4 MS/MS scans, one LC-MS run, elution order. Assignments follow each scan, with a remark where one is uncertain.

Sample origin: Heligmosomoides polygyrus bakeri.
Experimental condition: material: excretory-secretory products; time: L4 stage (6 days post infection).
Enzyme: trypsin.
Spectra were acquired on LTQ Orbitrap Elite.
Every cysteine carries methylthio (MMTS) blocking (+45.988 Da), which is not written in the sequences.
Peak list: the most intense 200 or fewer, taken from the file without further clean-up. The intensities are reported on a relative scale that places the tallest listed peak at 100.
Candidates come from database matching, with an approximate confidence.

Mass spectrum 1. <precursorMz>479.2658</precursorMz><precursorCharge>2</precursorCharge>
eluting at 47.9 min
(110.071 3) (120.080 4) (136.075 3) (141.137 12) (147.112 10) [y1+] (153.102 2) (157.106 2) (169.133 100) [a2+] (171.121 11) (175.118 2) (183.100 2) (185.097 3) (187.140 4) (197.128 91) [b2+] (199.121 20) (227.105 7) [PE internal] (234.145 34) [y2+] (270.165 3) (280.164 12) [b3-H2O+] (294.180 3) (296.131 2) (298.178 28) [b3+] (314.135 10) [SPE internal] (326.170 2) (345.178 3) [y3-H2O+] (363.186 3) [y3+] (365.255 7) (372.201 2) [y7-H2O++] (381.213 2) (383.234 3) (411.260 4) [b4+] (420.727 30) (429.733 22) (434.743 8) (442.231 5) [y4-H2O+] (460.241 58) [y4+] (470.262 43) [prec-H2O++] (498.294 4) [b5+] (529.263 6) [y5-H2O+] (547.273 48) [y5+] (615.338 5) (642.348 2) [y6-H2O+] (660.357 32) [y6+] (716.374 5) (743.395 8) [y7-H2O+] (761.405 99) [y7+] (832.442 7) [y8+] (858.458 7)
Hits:
#1 (+26.02)-VATLSPESK (80%)
#2 something unlisted (20%)

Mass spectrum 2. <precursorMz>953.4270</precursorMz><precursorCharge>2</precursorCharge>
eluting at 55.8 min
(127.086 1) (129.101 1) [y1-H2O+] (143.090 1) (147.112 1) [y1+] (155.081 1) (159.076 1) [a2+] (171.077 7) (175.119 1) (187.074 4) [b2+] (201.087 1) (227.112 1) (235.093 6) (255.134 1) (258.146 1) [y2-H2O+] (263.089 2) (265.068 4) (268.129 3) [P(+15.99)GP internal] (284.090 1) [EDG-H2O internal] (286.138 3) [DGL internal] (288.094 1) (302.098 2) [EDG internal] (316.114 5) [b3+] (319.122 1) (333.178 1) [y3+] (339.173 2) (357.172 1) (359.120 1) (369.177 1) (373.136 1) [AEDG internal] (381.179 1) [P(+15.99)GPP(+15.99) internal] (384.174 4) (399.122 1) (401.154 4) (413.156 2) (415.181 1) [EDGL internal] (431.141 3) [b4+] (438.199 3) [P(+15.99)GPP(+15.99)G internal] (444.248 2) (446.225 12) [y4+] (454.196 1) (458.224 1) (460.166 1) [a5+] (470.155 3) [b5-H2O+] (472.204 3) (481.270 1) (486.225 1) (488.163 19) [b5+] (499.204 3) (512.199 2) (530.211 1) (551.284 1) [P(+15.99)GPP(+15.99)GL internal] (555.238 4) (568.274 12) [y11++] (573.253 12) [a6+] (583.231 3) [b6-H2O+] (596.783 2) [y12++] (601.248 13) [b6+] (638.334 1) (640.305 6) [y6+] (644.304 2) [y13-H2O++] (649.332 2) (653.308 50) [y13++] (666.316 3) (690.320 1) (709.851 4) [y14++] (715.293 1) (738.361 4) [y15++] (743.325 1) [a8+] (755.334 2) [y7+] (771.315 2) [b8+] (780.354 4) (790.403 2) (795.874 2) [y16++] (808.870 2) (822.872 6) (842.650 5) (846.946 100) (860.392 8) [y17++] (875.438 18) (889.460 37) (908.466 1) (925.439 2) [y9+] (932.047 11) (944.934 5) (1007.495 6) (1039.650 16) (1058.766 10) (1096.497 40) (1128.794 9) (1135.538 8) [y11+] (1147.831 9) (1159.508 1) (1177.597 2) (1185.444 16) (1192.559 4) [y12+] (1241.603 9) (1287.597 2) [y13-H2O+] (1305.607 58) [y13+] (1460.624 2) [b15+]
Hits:
#1 DAEDGLP(+15.99)GPP(+15.99)GLDGHP(+15.99)GEK (70%)
#2 something unlisted (30%)

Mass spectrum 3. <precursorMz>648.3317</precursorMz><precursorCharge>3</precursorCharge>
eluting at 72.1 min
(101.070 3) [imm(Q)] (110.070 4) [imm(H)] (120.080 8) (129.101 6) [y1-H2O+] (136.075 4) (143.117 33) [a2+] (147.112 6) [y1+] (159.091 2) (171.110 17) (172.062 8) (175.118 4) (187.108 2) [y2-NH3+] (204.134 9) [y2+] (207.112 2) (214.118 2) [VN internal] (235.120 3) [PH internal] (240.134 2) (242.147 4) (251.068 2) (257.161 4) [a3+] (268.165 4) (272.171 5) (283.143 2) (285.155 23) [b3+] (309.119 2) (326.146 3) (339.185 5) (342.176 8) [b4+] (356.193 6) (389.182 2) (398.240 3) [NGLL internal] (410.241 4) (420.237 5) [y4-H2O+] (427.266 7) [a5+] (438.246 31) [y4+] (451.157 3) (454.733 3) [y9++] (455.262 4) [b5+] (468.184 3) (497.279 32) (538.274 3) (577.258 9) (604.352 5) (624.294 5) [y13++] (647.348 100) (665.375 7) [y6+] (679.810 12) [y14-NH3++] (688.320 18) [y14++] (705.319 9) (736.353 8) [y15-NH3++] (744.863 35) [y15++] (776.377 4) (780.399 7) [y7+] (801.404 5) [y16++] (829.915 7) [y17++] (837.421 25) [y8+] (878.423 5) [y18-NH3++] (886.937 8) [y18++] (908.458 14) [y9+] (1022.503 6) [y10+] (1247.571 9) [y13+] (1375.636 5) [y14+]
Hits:
#1 AVNGLLQN(-17.03)GANAGDNLPHGK (65%)
#2 something unlisted (35%)

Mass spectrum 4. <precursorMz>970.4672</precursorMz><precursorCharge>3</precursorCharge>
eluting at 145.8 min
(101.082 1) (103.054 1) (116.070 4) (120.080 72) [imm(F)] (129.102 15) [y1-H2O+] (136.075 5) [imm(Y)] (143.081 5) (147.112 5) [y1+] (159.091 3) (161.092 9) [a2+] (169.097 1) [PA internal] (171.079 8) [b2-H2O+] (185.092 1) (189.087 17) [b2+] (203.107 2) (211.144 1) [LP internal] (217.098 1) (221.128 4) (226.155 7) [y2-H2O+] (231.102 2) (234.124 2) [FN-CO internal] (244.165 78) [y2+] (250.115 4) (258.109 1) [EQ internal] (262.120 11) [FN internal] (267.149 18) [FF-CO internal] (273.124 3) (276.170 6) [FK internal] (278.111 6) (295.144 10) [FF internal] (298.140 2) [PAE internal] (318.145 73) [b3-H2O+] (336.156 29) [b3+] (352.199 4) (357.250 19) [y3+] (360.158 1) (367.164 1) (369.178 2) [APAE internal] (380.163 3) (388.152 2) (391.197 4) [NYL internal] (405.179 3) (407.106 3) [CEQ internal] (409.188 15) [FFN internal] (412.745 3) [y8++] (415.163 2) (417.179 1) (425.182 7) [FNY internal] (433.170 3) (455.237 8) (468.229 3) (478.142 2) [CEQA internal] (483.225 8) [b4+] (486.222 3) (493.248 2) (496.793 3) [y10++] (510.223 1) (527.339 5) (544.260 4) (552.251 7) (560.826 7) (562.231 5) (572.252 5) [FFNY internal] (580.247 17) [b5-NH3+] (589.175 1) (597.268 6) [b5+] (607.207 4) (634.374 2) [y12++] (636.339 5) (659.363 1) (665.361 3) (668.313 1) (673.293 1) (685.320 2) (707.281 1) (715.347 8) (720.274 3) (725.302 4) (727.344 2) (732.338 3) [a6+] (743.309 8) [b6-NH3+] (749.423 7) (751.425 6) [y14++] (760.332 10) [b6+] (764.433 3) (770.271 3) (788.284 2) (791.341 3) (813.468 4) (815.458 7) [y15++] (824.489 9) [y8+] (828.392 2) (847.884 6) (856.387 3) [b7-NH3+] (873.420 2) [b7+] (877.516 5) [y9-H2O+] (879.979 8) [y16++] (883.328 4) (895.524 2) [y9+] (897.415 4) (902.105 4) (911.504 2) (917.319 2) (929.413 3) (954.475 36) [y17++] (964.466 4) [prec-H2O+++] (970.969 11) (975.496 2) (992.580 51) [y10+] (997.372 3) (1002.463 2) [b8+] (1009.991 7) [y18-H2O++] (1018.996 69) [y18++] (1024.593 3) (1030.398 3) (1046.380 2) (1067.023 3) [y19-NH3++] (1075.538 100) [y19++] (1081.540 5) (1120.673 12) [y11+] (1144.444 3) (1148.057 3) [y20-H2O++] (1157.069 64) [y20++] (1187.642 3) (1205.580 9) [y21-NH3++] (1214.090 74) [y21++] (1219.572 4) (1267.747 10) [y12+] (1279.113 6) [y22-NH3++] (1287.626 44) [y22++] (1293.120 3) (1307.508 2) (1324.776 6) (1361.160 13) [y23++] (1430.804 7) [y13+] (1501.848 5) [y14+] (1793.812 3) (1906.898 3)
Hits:
#1 STFFNYLECEQAYFKPAPAEAVLPK (99%)